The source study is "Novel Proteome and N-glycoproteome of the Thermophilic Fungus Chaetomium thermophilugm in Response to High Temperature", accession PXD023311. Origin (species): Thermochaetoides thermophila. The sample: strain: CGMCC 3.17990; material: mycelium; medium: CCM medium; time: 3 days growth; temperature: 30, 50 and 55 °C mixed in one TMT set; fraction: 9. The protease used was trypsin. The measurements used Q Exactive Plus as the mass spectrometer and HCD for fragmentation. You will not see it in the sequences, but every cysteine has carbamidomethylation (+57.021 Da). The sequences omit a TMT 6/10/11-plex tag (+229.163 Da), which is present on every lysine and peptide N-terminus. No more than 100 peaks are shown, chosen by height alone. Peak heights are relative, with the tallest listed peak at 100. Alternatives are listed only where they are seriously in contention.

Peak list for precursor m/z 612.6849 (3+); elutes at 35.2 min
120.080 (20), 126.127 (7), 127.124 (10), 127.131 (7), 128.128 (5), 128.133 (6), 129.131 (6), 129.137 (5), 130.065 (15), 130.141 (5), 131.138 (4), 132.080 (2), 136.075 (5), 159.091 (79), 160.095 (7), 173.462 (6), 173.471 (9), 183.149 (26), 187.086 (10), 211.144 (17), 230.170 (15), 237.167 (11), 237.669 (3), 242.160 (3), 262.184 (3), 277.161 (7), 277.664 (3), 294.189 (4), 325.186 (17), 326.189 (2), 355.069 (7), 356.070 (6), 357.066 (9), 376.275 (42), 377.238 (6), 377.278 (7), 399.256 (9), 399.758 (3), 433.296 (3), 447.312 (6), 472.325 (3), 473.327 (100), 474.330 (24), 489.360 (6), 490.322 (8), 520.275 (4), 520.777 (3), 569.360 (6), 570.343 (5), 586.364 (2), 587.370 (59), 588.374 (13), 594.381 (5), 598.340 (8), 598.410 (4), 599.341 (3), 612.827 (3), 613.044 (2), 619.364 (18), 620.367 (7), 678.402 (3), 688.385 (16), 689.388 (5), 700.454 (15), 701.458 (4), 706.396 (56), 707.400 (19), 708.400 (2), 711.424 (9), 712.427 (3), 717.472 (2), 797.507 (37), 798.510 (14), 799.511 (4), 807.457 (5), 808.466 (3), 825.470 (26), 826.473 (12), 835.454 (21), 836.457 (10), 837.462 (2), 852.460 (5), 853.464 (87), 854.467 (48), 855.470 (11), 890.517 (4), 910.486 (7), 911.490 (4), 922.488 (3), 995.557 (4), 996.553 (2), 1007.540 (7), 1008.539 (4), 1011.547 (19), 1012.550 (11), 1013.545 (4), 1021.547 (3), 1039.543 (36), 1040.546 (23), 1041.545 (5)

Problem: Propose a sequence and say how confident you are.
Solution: FLESFWPINPK - 99%

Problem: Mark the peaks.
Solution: immonium F 120.08, reporter ion 126.13, reporter ion 127.12, reporter ion 127.13, reporter ion 128.13, reporter ion 128.13, reporter ion 129.13, reporter ion 129.14, reporter ion 130.14, reporter ion 131.14, immonium W 159.09, immonium W+i 160.10, internal PI-28 183.15, internal PI 211.14, whole tag 230.17, y2^2 237.17, y2^2+i 237.67, y3^2 294.19, internal PIN 325.19, internal PIN+i 326.19, y1 376.28, b1 377.24, y1+i 377.28, y5^2 399.26, y5^2+i 399.76, y2 473.33, y2+i 474.33, b2 490.32, y3-18 569.36, y3-17 570.34, y3 587.37, y3+i 588.37, b3 619.36, b3+i 620.37, a4 678.40, b4-18 688.39, b4-18+i 689.39, y4 700.45, y4+i 701.46, b4 706.40, b4+i 707.40, b4+2i 708.40, y5 797.51, y5+i 798.51, y5+2i 799.51, a5 825.47, a5+i 826.47, b5-18 835.45, b5-18+i 836.46, b5-18+2i 837.46, b5 853.46, b5+i 854.47, b5+2i 855.47, a6 1011.55, a6+i 1012.55, a6+2i 1013.55, b6 1039.54, b6+i 1040.55, b6+2i 1041.55